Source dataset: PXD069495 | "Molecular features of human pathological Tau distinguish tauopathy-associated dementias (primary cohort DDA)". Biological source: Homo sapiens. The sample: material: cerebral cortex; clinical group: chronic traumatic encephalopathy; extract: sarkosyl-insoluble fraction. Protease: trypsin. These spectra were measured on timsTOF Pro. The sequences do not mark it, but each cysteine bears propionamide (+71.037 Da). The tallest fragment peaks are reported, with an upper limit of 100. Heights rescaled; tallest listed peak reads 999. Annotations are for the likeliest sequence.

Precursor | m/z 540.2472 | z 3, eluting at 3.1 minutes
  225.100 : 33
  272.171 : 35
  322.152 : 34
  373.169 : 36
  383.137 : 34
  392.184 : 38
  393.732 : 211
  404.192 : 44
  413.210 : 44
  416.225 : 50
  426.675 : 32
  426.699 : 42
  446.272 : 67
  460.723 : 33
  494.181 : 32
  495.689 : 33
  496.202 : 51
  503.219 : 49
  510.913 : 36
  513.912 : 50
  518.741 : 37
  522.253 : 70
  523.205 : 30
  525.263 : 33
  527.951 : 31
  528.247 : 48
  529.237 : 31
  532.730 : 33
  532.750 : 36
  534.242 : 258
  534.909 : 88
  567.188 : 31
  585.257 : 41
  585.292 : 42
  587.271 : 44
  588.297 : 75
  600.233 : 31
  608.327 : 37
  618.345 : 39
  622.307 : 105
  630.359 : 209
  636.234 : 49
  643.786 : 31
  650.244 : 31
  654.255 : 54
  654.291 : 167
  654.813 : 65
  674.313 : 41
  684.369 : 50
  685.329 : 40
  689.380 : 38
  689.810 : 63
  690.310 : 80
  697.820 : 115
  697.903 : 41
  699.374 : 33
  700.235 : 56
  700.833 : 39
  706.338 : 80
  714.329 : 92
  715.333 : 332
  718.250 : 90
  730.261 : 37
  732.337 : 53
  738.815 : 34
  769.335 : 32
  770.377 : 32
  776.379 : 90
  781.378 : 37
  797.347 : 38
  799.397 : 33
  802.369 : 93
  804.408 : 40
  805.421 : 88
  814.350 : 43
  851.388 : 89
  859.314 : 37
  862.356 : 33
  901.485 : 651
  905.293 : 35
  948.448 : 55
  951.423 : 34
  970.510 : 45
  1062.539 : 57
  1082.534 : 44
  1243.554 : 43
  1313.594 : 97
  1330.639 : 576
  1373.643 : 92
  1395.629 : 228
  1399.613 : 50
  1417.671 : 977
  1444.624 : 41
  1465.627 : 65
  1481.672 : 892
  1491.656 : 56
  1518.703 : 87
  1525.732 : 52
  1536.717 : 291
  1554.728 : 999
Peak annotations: [(446.272, "y4"), (630.359, "y6 +PS"), (393.732, "y7²⁺ +R"), (901.485, "y8 +D"), (697.820, "y13²⁺"), (1481.672, "y14 +S"), (225.100, "b2 +HS"), (718.250, "b7"), (643.786, "b12²⁺"), (1444.624, "b14 +SA"), (1330.639, "y13-CH4SO"), (1417.671, "y14-CH4SO"), (732.337, "y14-H2O²⁺"), (654.255, "b7-CH4SO"), (700.235, "b7-H2O"), (534.242, "p-H2O³⁺")]
Best hit: HSSGSM[+15.9949]DDRPSLSAR (99%)
Formula: C62H103N23O26S; Calculated monoisotopic mass: 1617.7165 Da; Precursor mass error: +2.0 ppm; Cleavages seen: 8 of 14; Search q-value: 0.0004; Taxon: Homo sapiens; Observed mass: 1617.720 Da; Order taken from the database: S3-D7, P10-S11, S13-A14